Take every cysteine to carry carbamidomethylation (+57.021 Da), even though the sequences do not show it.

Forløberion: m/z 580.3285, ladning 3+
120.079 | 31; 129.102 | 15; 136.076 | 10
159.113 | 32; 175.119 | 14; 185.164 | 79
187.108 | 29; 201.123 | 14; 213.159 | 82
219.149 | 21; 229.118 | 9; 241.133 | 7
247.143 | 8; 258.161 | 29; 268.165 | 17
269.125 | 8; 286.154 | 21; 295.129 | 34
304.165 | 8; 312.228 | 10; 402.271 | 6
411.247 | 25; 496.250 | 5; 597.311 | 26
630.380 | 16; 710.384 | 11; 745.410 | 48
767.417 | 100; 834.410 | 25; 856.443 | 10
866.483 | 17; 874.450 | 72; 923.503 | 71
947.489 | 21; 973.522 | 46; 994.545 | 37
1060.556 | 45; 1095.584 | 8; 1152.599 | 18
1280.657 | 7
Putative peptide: LVVFGAGTAGVGIADHVR (0.90)
Theoretical neutral mass: 1737.9526 Da
Precursor error: +6.4 ppm
Observed mass: 1737.964 Da
Fragment assignments:
120.079 → imm. F
175.119 → y1+
185.164 → a2+
213.159 → b2+
219.149 → VF-CO internal
247.143 → VF internal
304.165 → VFG internal
312.228 → b3+
411.247 → y3+
597.311 → y5+
710.384 → y6+
745.410 → b8+
767.417 → y7+
866.483 → y8+
923.503 → y9+
994.545 → y10+
1095.584 → y11+
1152.599 → y12+
1280.657 → y14+
Probable co-eluting peptide: VSVEDLDAALK, 2+, precursor 580.31. Ions: b2+ 187.108, y4+ 402.271, y6+ 630.380, y8+ 874.450, y9+ 973.522, y10+ 1060.556

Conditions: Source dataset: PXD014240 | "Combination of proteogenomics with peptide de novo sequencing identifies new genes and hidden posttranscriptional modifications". Sample organism: Sordaria macrospora. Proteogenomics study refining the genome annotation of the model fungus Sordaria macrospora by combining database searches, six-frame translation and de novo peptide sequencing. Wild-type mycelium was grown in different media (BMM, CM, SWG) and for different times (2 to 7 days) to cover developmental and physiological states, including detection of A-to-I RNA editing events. The enzyme used for digestion was trypsin.